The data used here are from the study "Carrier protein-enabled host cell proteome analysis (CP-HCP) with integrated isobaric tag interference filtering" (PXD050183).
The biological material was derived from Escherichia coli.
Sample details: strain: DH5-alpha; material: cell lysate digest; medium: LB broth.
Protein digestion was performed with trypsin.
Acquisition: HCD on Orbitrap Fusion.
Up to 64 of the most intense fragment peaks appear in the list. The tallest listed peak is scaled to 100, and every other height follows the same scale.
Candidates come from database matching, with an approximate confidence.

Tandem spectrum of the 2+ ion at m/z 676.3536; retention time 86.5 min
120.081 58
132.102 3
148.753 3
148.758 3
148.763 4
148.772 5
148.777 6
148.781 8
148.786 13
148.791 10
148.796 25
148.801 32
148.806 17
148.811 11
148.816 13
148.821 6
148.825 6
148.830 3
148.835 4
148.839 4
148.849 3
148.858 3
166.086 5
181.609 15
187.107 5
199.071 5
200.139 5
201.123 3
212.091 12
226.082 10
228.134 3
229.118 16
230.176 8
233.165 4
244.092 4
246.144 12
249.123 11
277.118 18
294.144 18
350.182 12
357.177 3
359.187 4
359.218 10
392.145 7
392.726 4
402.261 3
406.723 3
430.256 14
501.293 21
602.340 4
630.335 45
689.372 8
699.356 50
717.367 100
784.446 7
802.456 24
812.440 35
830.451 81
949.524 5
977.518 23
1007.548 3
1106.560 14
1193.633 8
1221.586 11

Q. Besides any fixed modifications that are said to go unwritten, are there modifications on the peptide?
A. Yes, list a TMT 6/10/11-plex tag on the N-terminus.

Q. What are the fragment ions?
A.
- 132.10: y1 +L
- 246.14: y2 +N
- 359.22: b1 +(tmt)-E
- 430.26: b2 +A
- 501.29: b3 +A
- 630.34: b4 +E
- 717.37: b5 +S
- 830.45: b6 +L
- 977.52: b7 +F
- 1106.56: b8 +E
- 228.13: y2-H2O
- 229.12: y2-NH3
- 357.18: y3-H2O
- 699.36: b5-H2O
- 812.44: b6-H2O
- 402.26: a2
- 602.34: a4
- 689.37: a5
- 802.46: a6
- 949.52: a7
- 201.12: internal SL
- 226.08: internal EN-H2O
- 244.09: internal EN
- 249.12: internal FE-CO
- 277.12: internal FE
- 120.08: immonium F

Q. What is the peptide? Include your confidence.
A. (tmt)-EAAESLFENL, probability 99%

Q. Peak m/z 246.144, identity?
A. mz=246.144; ion=y2; description=the last 2 residues (NL), charge 1+

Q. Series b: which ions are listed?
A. b1, b2, b3, b4, b5, b6, b7 and b8.

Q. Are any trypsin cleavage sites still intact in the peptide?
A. No.